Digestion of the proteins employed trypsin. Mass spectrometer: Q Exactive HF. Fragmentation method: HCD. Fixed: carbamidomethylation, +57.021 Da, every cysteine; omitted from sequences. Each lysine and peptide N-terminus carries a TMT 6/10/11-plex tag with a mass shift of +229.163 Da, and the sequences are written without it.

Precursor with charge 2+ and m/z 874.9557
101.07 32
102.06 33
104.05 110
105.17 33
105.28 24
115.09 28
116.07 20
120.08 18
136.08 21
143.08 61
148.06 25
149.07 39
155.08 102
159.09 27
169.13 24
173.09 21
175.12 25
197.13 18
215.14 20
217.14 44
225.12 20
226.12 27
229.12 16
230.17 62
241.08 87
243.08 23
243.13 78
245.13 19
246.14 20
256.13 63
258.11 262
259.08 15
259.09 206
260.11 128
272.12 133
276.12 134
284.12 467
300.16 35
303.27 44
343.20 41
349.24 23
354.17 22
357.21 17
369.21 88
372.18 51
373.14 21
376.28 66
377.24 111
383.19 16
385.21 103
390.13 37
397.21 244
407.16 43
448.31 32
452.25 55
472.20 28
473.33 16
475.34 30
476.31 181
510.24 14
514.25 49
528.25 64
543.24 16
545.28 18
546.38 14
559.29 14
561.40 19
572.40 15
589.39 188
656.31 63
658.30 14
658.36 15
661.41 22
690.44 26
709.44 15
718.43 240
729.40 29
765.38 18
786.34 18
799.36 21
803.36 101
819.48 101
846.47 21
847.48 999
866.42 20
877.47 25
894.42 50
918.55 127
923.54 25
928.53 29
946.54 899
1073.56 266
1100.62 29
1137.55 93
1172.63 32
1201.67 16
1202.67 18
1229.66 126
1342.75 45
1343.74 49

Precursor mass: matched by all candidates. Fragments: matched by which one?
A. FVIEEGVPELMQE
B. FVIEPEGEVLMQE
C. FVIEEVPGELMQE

C, peptide FVIEEVPGELMQE.

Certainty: 99%
Annotated peaks:
* 101.07 = immonium Q
* 102.06 = immonium E
* 104.05 = immonium M
* 120.08 = immonium F
* 148.06 = y1+
* 155.08 = int PG
* 169.13 = int VP-CO
* 197.13 = int VP
* 215.14 = int IE-CO
* 217.14 = int LM-CO
* 225.12 = int IE-H2O
* 229.12 = int EV
* 230.17 = tag ion
* 243.13 = int IE
* 245.13 = int LM
* 258.11 = y2-H2O+
* 259.09 = y2-NH3+
* 260.11 = int MQ
* 276.12 = y2+
* 284.12 = int PGE
* 300.16 = int GEL
* 349.24 = a1+
* 354.17 = int IEE-H2O
* 372.18 = int IEE
* 377.24 = b1+
* 383.19 = int EVPG
* 390.13 = y3-NH3+
* 397.21 = int PGEL
* 407.16 = y3+
* 448.31 = a2+
* 476.31 = b2+
* 528.25 = int PGELM
* 561.40 = a3+
* 589.39 = b3+
* 656.31 = int PGELMQ
* 690.44 = a4+
* 718.43 = b4+
* 786.34 = y7-NH3+
* 803.36 = y7+
* 819.48 = a5+
* 847.48 = b5+
* 918.55 = a6+
* 928.53 = b6-H2O+
* 946.54 = b6+
* 1100.62 = b8+
* 1201.67 = a9+
* 1202.67 = a9+ iso1
* 1229.66 = b9+
* 1342.75 = b10+
* 1343.74 = b10+ iso1